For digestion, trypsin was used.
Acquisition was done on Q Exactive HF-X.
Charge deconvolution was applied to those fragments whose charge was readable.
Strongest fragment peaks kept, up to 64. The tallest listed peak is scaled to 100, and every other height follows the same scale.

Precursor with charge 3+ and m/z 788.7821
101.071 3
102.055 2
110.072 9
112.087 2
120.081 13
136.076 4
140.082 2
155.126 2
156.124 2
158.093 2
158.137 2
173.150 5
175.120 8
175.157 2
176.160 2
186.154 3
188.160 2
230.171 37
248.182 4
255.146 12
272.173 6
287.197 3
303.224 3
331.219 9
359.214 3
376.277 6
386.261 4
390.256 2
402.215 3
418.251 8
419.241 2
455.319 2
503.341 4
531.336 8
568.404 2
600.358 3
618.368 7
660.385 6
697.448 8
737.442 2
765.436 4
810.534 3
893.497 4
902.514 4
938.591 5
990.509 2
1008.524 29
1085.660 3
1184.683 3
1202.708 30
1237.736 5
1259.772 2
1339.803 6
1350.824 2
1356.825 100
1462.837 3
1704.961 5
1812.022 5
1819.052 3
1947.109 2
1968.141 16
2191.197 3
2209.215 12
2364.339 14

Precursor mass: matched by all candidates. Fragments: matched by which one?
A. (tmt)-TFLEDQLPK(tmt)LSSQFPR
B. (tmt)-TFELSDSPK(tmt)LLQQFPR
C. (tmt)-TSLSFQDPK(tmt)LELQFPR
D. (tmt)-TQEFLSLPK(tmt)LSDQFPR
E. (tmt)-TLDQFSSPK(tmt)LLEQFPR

(tmt)-TSLSFQDPK(tmt)LELQFPR, listed as C. Matching b and y ions: 4 for A, 4 for B, 17 for C, 4 for D and 9 for E.

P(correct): 99%
Peak assignments: 101.07 is immonium Q, 102.06 is immonium E, 112.09 is immonium R-NH3, 120.08 is immonium F, 158.09 is y1-NH3, 175.12 is y1, 230.17 is tag ion, 255.15 is y2-NH3, 272.17 is y2, 303.22 is a1, 331.22 is b1, 390.26 is a2, 402.22 is y3-NH3, 418.25 is b2, 419.24 is y3, 455.32 is int PK(tmt), 503.34 is a3, 531.34 is b3, 568.40 is int PK(tmt)L, 600.36 is b4-H2O, 618.37 is b4, 660.39 is y5, 697.45 is int PK(tmt)LE, 737.44 is a5, 765.44 is b5, 810.53 is int PK(tmt)LEL, 893.50 is b6, 902.51 is y7, 938.59 is int PK(tmt)LELQ, 990.51 is b7-H2O, 1008.52 is b7, 1259.77 is y8, 1339.80 is y9-NH3, 1356.83 is y9, 1462.84 is b9, 1704.96 is b11, 1947.11 is y14, 2364.34 is precursor